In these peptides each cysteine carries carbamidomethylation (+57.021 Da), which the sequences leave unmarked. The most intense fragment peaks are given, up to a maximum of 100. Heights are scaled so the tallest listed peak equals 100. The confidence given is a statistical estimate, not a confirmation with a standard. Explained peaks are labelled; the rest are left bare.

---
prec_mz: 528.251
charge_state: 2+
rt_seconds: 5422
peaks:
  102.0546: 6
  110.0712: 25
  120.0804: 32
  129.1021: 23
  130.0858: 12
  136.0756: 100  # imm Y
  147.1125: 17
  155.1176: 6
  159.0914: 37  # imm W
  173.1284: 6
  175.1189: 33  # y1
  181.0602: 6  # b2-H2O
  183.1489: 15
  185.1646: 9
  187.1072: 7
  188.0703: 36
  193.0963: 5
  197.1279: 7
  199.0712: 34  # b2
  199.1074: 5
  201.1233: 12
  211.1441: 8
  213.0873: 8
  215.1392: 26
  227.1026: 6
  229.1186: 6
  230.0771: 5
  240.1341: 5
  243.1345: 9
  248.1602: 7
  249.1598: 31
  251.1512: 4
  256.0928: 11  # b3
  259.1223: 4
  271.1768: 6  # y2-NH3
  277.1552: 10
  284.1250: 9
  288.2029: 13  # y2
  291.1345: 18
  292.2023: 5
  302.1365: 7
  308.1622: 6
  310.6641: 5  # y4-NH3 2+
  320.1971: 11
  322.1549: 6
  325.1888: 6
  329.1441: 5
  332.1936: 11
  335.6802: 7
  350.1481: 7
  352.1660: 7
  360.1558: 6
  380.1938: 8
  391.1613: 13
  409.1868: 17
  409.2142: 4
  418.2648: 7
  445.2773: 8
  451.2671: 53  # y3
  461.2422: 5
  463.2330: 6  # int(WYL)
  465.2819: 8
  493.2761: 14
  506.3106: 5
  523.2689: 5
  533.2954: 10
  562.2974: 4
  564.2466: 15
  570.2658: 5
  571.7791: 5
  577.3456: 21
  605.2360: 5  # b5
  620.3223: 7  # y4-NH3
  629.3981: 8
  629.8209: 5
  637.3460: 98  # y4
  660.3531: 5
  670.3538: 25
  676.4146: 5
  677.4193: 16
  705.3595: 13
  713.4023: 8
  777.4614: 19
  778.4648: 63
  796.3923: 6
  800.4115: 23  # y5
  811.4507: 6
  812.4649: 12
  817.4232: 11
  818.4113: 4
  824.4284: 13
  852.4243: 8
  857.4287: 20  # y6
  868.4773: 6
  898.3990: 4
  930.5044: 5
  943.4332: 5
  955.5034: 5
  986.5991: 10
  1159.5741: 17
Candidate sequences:
  TN[-17.0265]GYWYLR (likely)

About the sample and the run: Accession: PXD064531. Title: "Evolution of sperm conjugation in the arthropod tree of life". The protease here was trypsin. Instrument of acquisition: Orbitrap Fusion Lumos.